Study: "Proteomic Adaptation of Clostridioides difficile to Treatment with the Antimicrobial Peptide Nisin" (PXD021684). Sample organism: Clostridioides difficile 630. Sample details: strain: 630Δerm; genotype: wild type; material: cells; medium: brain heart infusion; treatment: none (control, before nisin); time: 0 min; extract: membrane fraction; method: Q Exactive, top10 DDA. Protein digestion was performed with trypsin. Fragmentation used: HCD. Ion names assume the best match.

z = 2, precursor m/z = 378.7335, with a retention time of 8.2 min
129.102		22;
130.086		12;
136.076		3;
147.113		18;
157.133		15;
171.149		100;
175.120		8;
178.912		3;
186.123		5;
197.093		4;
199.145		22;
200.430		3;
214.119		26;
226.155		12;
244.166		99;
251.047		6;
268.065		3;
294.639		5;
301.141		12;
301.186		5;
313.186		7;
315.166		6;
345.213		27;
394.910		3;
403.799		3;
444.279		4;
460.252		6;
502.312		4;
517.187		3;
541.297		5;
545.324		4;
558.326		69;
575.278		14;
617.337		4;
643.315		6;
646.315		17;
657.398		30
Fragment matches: y1-H2O = 129.102 | y1-NH3 = 130.086 | y1 = 147.113 | a2 = 171.149 | internal VN-CO = 186.123 | b2 = 199.145 | internal VN = 214.119 | y2-H2O = 226.155 | y2 = 244.166 | b3 = 313.186 | internal NVT = 315.166 | y3 = 345.213 | y4 = 444.279 | y5-NH3 = 541.297 | y5 = 558.326 | y6 = 657.398
Leading candidate: VVNVTPK
Est. probability: 0.99
Modified residues: none
Molecular formula: C34H61N9O10
Monoisotopic mass: 755.4541 Da
Share of listed intensity explained: 78%
Backbone bonds with an ion: 6 of 6
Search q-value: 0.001
Protein: Zinc metalloprotease (CD630_21290, Q185R9)
Measured neutral mass: 755.452 Da
Residues the ladder does not order: none